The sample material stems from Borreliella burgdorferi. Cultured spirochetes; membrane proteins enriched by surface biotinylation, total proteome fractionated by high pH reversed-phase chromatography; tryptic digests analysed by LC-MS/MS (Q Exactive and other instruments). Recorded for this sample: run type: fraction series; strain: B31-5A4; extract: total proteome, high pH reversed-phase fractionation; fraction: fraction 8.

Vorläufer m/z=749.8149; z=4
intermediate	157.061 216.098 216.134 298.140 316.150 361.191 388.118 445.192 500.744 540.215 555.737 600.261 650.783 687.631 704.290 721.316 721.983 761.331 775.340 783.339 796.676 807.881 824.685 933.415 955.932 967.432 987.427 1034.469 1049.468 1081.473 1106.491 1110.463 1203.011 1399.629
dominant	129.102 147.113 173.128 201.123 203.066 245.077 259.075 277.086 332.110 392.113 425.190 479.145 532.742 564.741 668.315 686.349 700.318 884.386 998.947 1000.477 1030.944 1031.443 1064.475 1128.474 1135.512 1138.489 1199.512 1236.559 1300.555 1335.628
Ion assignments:
* 147.113 = y1 +K
* 425.190 = y3 +MM[+15.9949]
* 540.215 = y4 +D
* 668.315 = y5 +K
* 783.339 = y6 +D
* 884.386 = y7 +T
* 1128.474 = y9 +PM[+15.9949]
* 564.741 = y9^2
* 1199.512 = y10 +A
* 600.261 = y10^2
* 1300.555 = y11 +T
* 650.783 = y11^2
* 1399.629 = y12 +V
* 700.318 = y12^2
* 807.881 = y14^2 +SK
* 987.427 = y17^2 +DED
* 1030.944 = y18^2 +S
* 687.631 = y18^3
* 1081.473 = y19^2 +T
* 721.316 = y19^3
* 1138.489 = y20^2 +N
* 1203.011 = y21^2 +E
* 201.123 = b2 +IS
* 316.150 = b3 +D
* 445.192 = b4 +E
* 129.102 = y1-18
* 361.191 = y3-64
* 967.432 = y8-64
* 1064.475 = y9-64
* 1110.463 = y9-18
* 532.742 = y9-64^2
* 555.737 = y9-18^2
* 1135.512 = y10-64
* 1236.559 = y11-64
* 1335.628 = y12-64
* 998.947 = y18-64^2
* 1049.468 = y19-64^2
* 1106.491 = y20-64^2
* 298.140 = b3-18
* 173.128 = a2
* 203.066 = internal-SD
* 216.098 = internal-NT
* 216.134 = internal-SK
* 245.077 = internal-DE
* 259.075 = internal-EM[+15.9949]-18
* 277.086 = internal-EM[+15.9949]
* 332.110 = internal-SDE
* 392.113 = internal-DEM[+15.9949]
* 479.145 = internal-SDEM[+15.9949]
* 704.290 = internal-PM[+15.9949]TDKD
* 1031.443 = y18^2 M+1
Likeliest peptide: ISDEM[+15.9949]ENTSDEDSKVTAPM[+15.9949]TDKDMM[+15.9949]K
Confidence in the match: toss-up
Not ruled out: ISDEM[+15.9949]ENTSDEDSKVTAPM[+15.9949]TDKDM[+15.9949]MK [toss-up]